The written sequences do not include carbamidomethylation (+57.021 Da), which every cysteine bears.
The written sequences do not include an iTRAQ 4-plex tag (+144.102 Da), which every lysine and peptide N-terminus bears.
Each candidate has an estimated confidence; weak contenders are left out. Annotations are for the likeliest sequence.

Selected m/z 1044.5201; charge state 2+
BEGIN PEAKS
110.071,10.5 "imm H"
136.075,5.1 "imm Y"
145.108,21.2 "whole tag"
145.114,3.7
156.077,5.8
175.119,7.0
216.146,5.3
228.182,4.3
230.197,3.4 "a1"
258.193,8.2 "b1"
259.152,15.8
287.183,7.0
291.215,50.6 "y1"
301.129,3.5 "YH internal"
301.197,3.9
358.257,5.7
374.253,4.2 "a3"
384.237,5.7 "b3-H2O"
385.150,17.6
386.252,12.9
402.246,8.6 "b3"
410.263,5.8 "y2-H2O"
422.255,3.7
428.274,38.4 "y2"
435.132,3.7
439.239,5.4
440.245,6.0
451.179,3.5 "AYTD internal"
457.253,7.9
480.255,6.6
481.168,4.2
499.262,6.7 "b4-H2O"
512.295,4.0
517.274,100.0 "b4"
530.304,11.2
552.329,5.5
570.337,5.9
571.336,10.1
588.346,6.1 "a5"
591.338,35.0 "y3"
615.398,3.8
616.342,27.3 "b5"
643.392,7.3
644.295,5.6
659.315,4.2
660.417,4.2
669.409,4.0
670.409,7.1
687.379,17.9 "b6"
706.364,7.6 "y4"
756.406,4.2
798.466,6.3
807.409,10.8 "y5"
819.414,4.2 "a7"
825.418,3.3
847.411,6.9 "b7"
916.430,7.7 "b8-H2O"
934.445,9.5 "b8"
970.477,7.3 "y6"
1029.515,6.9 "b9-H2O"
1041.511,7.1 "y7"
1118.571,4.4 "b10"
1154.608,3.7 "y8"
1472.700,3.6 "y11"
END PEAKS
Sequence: LGSDVACSLAYTDYHK
Confidence: 99%
Mods: only the fixed ones
Theoretical neutral mass: 2087.0237 Da
Error: +0.9 ppm
Protein: 2-hydroxyacyl-CoA lyase 2 (Ilvbl, Q8BU33)
Residues: 562-577
Species: Mus musculus
Neutral mass: 2087.026 Da

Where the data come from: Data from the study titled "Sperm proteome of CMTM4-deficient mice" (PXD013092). The specimen is from Mus musculus. Enzyme used for proteolysis: trypsin. Acquisition instrument: Q Exactive.